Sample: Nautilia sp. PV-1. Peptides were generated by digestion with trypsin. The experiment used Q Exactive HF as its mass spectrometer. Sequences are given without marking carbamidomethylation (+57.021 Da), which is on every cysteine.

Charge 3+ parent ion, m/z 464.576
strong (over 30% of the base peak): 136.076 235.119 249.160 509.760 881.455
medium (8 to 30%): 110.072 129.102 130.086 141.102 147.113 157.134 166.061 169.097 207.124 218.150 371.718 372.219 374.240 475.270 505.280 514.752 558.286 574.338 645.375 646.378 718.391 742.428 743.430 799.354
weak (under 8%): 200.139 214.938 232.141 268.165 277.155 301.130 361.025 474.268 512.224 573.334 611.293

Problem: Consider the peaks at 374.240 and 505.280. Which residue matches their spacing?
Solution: Peak-to-peak difference 131.040; matches methionine (M), residue mass 131.040.

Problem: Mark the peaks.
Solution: Imm-Y at 136.076, a2 at 249.160, int(PH) at 235.119, y9^2 at 509.760, y8 at 881.455, y10^2 at 558.286, y2 at 218.150, y1 at 147.113, y4 at 374.240, y1-18 at 129.102, y7 at 718.391, Imm-H at 110.072, int(PH-28) at 207.124, y5 at 505.280, y1-17 at 130.086, int(PHYN) at 512.224, int(PHYNV) at 611.293, int(HY) at 301.130, y2-18 at 200.139, b2 at 277.155

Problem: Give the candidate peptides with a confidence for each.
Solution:
- YIPHYNVMGVAK (0.99)

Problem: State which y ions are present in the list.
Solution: y1, y2, y4, y5, y7, y8, y9 and y10.